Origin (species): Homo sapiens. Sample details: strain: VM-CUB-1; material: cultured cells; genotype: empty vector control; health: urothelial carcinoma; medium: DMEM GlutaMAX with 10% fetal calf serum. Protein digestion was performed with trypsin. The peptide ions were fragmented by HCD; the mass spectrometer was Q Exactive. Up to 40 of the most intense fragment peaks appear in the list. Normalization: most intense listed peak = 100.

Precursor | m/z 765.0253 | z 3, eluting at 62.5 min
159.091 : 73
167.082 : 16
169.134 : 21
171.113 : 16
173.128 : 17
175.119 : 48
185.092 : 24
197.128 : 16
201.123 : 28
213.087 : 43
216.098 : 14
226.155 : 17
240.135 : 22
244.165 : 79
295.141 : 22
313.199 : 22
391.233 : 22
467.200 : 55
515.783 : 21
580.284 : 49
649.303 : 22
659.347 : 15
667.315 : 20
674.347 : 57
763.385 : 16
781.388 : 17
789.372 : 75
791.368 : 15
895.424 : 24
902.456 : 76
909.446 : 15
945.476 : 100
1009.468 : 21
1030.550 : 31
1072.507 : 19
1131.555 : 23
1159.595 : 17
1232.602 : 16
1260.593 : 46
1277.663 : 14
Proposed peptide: (cam)-GSHQISLDNPDYQQDFFPK
Reliability: 0.45
Alternative assignments: GSH(cam)QISLDNPDYQQDFFPK - 0.25; another sequence or form - 0.30
The doubt is over which residue is modified.
Neutral mass: 2292.054 Da
What each peak is, taking the likeliest candidate:
159.091 : 73 "?"
167.082 : 16 "?"
169.134 : 21 "?"
171.113 : 16 "?"
173.128 : 17 "?"
175.119 : 48 "?"
185.092 : 24 "?"
197.128 : 16 "?"
201.123 : 28 "?"
213.087 : 43 "?"
216.098 : 14 "?"
226.155 : 17 "y2-H2O"
240.135 : 22 "?"
244.165 : 79 "y2"
295.141 : 22 "?"
313.199 : 22 "?"
391.233 : 22 "y3"
467.200 : 55 "b4"
515.783 : 21 "?"
580.284 : 49 "b5"
649.303 : 22 "b6-H2O"
659.347 : 15 "?"
667.315 : 20 "b6"
674.347 : 57 "?"
763.385 : 16 "?"
781.388 : 17 "y6"
789.372 : 75 "?"
791.368 : 15 "?"
895.424 : 24 "b8"
902.456 : 76 "?"
909.446 : 15 "y7"
945.476 : 100 "?"
1009.468 : 21 "b9"
1030.550 : 31 "?"
1072.507 : 19 "y8"
1131.555 : 23 "?"
1159.595 : 17 "?"
1232.602 : 16 "?"
1260.593 : 46 "?"
1277.663 : 14 "?"